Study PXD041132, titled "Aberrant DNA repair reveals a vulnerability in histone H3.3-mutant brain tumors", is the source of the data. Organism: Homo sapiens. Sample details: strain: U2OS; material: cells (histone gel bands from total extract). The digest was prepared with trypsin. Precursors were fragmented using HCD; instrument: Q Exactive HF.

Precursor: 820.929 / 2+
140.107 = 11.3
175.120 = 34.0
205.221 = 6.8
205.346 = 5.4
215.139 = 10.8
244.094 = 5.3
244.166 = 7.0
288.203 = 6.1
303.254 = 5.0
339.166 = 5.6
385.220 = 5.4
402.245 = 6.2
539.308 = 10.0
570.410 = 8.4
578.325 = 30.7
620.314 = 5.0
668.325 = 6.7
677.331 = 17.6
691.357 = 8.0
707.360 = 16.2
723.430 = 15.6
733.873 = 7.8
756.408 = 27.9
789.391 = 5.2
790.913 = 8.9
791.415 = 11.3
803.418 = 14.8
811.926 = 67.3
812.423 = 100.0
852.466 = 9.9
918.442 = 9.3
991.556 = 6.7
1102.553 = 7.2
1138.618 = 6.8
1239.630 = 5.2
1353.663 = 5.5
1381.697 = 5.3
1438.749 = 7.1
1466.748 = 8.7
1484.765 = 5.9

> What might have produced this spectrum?
ELNEFREK(+56.03)HNIR (very likely, 90%)

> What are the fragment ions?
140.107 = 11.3 none
175.120 = 34.0 y1
205.221 = 6.8 none
205.346 = 5.4 none
215.139 = 10.8 a2
244.094 = 5.3 int(NE)
244.166 = 7.0 none
288.203 = 6.1 y2
303.254 = 5.0 none
339.166 = 5.6 b3-H2O
385.220 = 5.4 y3-NH3
402.245 = 6.2 y3
539.308 = 10.0 y4
570.410 = 8.4 none
578.325 = 30.7 y8^2+
620.314 = 5.0 b9^2+
668.325 = 6.7 b10-H2O^2+
677.331 = 17.6 b10^2+
691.357 = 8.0 y10-NH3^2+
707.360 = 16.2 none
723.430 = 15.6 y5
733.873 = 7.8 b11^2+
756.408 = 27.9 y11^2+
789.391 = 5.2 b6
790.913 = 8.9 none
791.415 = 11.3 none
803.418 = 14.8 none
811.926 = 67.3 p-H2O^2+
812.423 = 100.0 p-NH3^2+
852.466 = 9.9 y6
918.442 = 9.3 b7
991.556 = 6.7 y7-NH3
1102.553 = 7.2 b8
1138.618 = 6.8 y8-NH3
1239.630 = 5.2 b9
1353.663 = 5.5 b10
1381.697 = 5.3 y10-NH3
1438.749 = 7.1 a11
1466.748 = 8.7 b11
1484.765 = 5.9 none

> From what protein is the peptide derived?
Prefoldin subunit 2 (PFDN2, Q9UHV9), residues 114 to 125.

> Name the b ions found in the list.
b6, b7, b8, b9, b10 and b11.

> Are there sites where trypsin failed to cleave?
1 skipped, after R6.